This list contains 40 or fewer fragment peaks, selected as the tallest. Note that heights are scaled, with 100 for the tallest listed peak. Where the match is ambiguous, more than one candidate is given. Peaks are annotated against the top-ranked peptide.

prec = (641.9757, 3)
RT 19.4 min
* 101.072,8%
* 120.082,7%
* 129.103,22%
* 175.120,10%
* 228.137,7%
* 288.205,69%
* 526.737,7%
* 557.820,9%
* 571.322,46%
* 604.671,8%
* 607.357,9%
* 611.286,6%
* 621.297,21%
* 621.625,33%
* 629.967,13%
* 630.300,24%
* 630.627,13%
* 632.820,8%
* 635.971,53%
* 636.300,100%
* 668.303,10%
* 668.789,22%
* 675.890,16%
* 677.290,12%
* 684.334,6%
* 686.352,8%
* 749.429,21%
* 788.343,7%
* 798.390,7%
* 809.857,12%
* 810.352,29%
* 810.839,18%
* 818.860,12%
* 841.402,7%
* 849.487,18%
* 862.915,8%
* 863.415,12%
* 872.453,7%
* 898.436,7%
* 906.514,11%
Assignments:
175.120 → y1 +R
288.205 → y2 +L
571.322 → y5 +PAD
686.352 → y6 +D
872.453 → y8 +SV
684.334 → y12 2+
798.390 → y14 2+ +VE
862.915 → y15 2+ +E
898.436 → y16 2+ +A
526.737 → b9 2+
818.860 → b15 2+
611.286 → y11-H2O 2+
668.303 → b12-H2O 2+
668.789 → b12-NH3 2+
809.857 → b15-H2O 2+
810.352 → b15-NH3 2+
101.072 → a1
635.971 → parent-H2O 3+
636.300 → parent-NH3 3+
863.415 → y15 2+ 13C
Best match: QAEVEKETVSVDPADLR with a calcium ion in place of two protons (+37.947 Da) (unlocalised)
ID confidence: good
Protein's organism: Acididesulfobacillus acetoxydans

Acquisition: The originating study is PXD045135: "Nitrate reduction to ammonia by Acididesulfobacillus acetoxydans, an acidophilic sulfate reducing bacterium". Species: Acididesulfobacillus acetoxydans. Sample details: strain: DSM 29876; material: cells; medium: anoxic basal medium with glycerol and yeast extract; time: mid-exponential phase; treatment: sulfate as electron acceptor (20 mM sulfate). Proteolysis: trypsin. The instrument in this experiment was Orbitrap Exploris 480; ions were fragmented by HCD.